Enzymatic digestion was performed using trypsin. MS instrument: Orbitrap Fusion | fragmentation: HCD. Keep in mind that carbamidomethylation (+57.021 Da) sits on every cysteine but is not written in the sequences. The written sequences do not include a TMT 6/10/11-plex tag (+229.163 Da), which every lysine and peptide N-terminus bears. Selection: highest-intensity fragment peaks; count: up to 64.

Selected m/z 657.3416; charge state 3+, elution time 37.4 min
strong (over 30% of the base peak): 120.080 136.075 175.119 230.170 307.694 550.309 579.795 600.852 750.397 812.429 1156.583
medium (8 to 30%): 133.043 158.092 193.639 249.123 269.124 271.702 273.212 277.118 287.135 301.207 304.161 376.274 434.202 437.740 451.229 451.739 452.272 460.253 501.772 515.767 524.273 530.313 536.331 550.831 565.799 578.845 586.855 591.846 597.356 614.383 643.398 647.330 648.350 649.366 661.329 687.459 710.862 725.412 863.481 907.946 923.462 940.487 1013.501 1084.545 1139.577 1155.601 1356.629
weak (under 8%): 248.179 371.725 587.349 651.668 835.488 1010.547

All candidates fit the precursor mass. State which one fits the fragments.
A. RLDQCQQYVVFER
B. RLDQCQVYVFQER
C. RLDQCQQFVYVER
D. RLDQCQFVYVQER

A fits best. Ion matches (b and y): 16 for A, 10 for B, 12 for C and 10 for D.

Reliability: 99%
Peak labels: y1 175.119; b3++ 307.694; whole tag 230.170; immonium Y 136.075; immonium F 120.080; b7++ 579.795; y6 812.429; y5 649.366; b8++ 661.329; b3-NH3 597.356; y3-NH3 434.202; b3 614.383; y3 451.229; y7 940.487; b6++ 515.767; immonium C(cam) 133.043; y1-NH3 158.092; b4-NH3 725.412; b6-NH3 1013.501; b9++ 710.862; y2-NH3 287.135; int(FE) 277.118; y10 1356.629; y7-NH3 923.462; b1++ 193.639; int(FE-CO) 249.123; y2 304.161; b5++ 451.739; b4++ 371.725; precursor-NH3+++ 651.668